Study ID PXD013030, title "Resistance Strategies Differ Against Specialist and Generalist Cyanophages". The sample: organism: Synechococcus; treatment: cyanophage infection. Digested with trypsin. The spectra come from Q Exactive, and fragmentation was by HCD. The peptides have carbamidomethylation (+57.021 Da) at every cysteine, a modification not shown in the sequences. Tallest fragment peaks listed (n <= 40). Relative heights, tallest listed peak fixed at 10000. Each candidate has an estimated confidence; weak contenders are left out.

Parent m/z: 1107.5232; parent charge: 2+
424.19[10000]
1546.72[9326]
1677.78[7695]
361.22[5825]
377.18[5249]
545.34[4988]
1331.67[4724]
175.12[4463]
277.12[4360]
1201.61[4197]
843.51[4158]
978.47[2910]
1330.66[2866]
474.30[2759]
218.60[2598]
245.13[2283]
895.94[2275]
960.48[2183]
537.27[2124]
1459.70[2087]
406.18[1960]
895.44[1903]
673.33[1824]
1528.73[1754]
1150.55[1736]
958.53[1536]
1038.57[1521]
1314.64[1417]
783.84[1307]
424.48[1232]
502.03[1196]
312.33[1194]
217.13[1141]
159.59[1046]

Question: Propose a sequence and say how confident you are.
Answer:
1) EFFIMSEENEDGQLALSVR, very high, 99%

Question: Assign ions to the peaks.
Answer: b3 (424.19); y14 (1546.72); y15 (1677.78); y3 (361.22); y5 (545.34); y1 (175.12); b2 (277.12); y11 (1201.61); y8 (843.51); y12 (1330.66); y4 (474.30); y16 2+ (895.94); b4 (537.27); y13 (1459.70); b3-H2O (406.18); y14-H2O (1528.73); y9 (958.53)

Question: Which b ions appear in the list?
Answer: b2, b3 and b4.